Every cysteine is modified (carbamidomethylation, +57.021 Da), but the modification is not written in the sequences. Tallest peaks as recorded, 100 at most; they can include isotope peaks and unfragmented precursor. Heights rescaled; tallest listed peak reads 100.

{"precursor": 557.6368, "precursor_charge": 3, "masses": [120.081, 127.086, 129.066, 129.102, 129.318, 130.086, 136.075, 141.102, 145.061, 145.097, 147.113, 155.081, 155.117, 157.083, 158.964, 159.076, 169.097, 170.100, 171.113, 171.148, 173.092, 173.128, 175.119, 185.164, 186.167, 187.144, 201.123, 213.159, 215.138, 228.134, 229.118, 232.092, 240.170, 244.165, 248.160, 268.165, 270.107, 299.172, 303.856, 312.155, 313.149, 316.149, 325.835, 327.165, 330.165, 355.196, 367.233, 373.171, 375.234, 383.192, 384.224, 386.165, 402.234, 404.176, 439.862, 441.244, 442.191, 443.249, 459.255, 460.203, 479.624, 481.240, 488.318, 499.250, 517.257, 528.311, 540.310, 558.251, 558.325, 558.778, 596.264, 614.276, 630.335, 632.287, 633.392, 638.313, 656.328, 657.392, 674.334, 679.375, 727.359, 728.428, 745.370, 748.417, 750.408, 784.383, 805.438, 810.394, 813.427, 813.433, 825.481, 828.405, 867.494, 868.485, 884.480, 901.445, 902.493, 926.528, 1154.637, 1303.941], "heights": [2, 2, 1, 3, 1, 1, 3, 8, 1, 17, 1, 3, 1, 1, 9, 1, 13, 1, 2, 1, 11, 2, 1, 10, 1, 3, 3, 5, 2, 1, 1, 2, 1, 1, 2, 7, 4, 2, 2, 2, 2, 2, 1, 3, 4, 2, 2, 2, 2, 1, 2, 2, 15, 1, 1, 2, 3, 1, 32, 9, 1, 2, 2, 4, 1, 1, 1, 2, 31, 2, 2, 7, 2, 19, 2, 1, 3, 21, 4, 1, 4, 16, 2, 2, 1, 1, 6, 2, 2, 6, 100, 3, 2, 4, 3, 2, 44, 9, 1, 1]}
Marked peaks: 147.113 -> y1+, 248.160 -> y2+, 402.234 -> y4+, 459.255 -> y5+, 657.392 -> y7+, 728.428 -> y8+, 825.481 -> y9+, 926.528 -> y10+, 1154.637 -> y12+, 173.092 -> b2+, 404.176 -> b5+, 517.257 -> b6+, 632.287 -> b7+, 745.370 -> b8+, 129.102 -> y1-H2O+, 130.086 -> y1-NH3+, 384.224 -> y4-H2O+, 441.244 -> y5-H2O+, 540.310 -> y6-H2O+, 155.081 -> b2-H2O+, 386.165 -> b5-H2O+, 499.250 -> b6-H2O+, 614.276 -> b7-H2O+, 727.359 -> b8-H2O+, 828.405 -> b9-H2O+, 145.097 -> a2+, 141.102 -> internal PA-CO, 145.061 -> internal SG, 159.076 -> internal AS, 169.097 -> internal PA, 171.113 -> internal AV, 173.128 -> internal SI-CO, 187.144 -> internal IT-CO, 201.123 -> internal SI, 215.138 -> internal IT, 229.118 -> internal ID, 232.092 -> internal SGS, 268.165 -> internal PAV, 312.155 -> internal DIT-H2O, 313.149 -> internal GPGT, 316.149 -> internal SID, 330.165 -> internal DIT, 367.233 -> internal PAVV, 373.171 -> internal GSID, 443.249 -> internal IDIT, 170.100 -> internal PA iso1
Leading candidate: TASGSIDITPAVVGPGTK
Certainty: 0.99
Other contenders: none in contention
PTMs: none
Calculated monoisotopic mass: 1669.8887 Da
Backbone bonds with an ion: 12 of 17
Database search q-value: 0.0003
From protein: Uncharacterized protein (NVIE_016740, A0A060HS03)
Organism: Nitrososphaera viennensis

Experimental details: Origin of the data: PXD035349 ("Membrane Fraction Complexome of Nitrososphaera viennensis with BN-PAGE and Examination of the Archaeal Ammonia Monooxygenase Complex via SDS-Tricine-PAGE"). Organism(s): Nitrososphaera viennensis EN76. Experimental condition: strain: EN76; material: membrane fraction; medium: freshwater medium with ammonium chloride and pyruvate; setting: continuous bioreactor culture; extract: n-dodecyl-beta-D-maltoside solubilised membrane proteins, gel bands. Peptides were produced with trypsin as the protease. The measurements were made on Q Exactive HF. Charge deconvolution was applied to those fragments whose charge was readable.